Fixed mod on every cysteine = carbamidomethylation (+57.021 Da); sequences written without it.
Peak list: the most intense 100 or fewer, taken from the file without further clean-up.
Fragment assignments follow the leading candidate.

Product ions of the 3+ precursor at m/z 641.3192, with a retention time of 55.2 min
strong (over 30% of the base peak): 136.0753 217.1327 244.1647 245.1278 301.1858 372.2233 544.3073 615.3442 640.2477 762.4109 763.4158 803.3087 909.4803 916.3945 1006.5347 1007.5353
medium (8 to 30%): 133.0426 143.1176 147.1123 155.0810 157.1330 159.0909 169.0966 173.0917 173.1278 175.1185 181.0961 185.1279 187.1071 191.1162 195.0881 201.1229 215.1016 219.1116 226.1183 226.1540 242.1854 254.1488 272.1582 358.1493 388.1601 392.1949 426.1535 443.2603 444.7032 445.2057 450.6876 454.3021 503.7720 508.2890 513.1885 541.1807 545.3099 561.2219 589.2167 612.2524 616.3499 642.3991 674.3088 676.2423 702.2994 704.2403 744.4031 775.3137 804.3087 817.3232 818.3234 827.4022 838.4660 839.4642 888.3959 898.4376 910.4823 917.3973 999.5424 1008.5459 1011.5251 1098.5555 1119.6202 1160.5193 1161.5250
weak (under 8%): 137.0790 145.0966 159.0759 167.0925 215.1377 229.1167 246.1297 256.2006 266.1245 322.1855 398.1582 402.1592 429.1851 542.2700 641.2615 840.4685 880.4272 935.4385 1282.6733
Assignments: y1 +K at 147.1123, y2 +P at 244.1647, y3 +G at 301.1858, y4 +A at 372.2233, y5 +A at 443.2603, y6 +T at 544.3073, y7 +A at 615.3442, y8 +F at 762.4109, y9 +F at 909.4803, y10 +P at 1006.5347, y10^2 at 503.7720, y11 +L at 1119.6202, y12 +Y at 1282.6733, b2 +VD at 215.1016, b7 at 803.3087, b7^2 at 402.1592, b8 +L at 916.3945, b10 +PF at 1160.5193, y2-18 at 226.1540, y8-18 at 744.4031, a2 at 187.1071, a7 at 775.3137, a8 at 888.3959, AT-28 internal at 145.0966, GP internal at 155.0810, GH-28 internal at 167.0925, AT internal at 173.0917, FA-28 internal at 191.1162, GH internal at 195.0881, PF-28 internal at 217.1327, FA internal at 219.1116, AGP internal at 226.1183, PF internal at 245.1278, AGH internal at 266.1245, GHY internal at 358.1493, PFF internal at 392.1949, CAGH internal at 426.1535, AGHY internal at 429.1851, immonium C(cam) at 133.0426, immonium Y at 136.0753, immonium Y+i at 137.0790, PF internal+i at 246.1297, y6+i at 545.3099, y7+i at 616.3499, y8+i at 763.4158, b7+i at 804.3087, y9+i at 910.4823, b8+i at 917.3973, y10+i at 1007.5353, y10+2i at 1008.5459, b10+i at 1161.5250
Best hit: VDCAGHYLPFFATAAGPK
Match confidence: high
Modifications: only the fixed ones; Formula: C89H128N22O24S; Calculated monoisotopic mass: 1920.9193 Da; Bond coverage: 13 of 17; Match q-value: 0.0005; Source protein: Proteasome alpha 1 subunit (PHATRDRAFT_53939, B7FRJ8); Residues: 151-168; Protein's organism: Phaeodactylum tricornutum; Stretches of unproven order: V1-D2, C3-H6

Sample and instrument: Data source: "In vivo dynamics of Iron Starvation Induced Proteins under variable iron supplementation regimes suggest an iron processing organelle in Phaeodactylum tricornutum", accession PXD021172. The sample comes from Phaeodactylum tricornutum. The sample: material: cells. The digest was prepared with trypsin. These spectra were measured on Q Exactive Plus.